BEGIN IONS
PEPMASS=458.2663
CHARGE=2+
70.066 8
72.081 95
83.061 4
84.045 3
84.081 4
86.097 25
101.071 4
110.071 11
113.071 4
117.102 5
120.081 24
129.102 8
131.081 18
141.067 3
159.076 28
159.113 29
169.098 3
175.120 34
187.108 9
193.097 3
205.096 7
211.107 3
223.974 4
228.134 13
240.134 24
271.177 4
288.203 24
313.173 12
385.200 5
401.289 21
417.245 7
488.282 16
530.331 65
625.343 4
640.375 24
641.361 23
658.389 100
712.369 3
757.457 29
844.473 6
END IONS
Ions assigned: y1 +R (175.120), y2 +L (288.203), y3 +L (401.289), y4 +E (530.331), y5 +Q (658.389), y6 +V (757.457), b2 +AS (159.076), y2-NH3 (271.177), y5-H2O (640.375), y5-NH3 (641.361), b2-H2O (141.067), b3-H2O (240.134), a2 (131.081), SV-CO internal (159.113), SV-H2O internal (169.098), SV internal (187.108), VQ internal (228.134), immonium V (72.081), immonium E-H2O (84.045), immonium L/I (86.097), immonium Q (101.071)
Candidate sequences:
  ASVQELLR | secure, 99%
Monoisotopic mass: 914.5185 Da
Precursor error: -0.5 ppm
Intensity explained: 81%
Backbone bonds with an ion: 6 of 7
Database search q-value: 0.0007
Measured neutral mass: 914.518 Da
Residues the ladder does not order: A1-S2

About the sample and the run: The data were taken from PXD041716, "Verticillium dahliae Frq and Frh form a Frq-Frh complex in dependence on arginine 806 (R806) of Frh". In terms of species, the sample is from Verticillium dahliae JR2. The sample: strain: JR2; material: mycelium; medium: simulated xylem medium; time: 2 days; extract: GFP pull-down eluate. Enzyme used for proteolysis: trypsin. Recorded on Q Exactive HF. Charge deconvolution was applied to those fragments whose charge was readable.